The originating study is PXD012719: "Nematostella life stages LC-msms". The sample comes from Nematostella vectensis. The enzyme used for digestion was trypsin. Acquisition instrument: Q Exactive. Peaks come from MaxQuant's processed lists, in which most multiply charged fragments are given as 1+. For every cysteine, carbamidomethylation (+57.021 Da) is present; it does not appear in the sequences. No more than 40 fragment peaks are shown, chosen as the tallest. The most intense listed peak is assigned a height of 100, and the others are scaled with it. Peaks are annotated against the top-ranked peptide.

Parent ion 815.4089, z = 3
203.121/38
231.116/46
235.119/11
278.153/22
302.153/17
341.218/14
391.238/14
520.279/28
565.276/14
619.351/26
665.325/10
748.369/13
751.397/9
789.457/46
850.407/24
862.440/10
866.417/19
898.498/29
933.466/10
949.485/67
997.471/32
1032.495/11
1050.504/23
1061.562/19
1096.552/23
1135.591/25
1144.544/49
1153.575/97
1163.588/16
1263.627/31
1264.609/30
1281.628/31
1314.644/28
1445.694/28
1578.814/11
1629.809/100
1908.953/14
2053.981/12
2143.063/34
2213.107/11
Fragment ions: 278.153 = y2 +MK, 391.238 = y3 +I, 520.279 = y4 +E, 619.351 = y5 +V, 789.457 = y7 +GI, 949.485 = y8 +C, 1096.552 = y9 +F, 1153.575 = y10 +G, 1281.628 = y11 +Q, 1578.814 = y14 +PSI, 1908.953 = y17 +SKD, 2143.063 = y19 +PH, 231.116 = b2 +VM, 302.153 = b3 +A, 751.397 = b7, 866.417 = b8 +D, 1050.504 = b10 +PS, 1163.588 = b11 +I, 748.369 = b14++ +QGF, 2053.981 = b19, 1263.627 = y11-H2O, 1264.609 = y11-NH3, 1032.495 = b10-H2O, 203.121 = a2, 1135.591 = a11, 235.119 = internal PH, 565.276 = internal PHSKD
Ranking: {"VMAPHSKDPSIQGFCGIVEIMK": 0.99}
Molecular formula: C107H174N28O31S3
Theoretical neutral mass: 2443.2062 Da
Protein's organism: Nematostella vectensis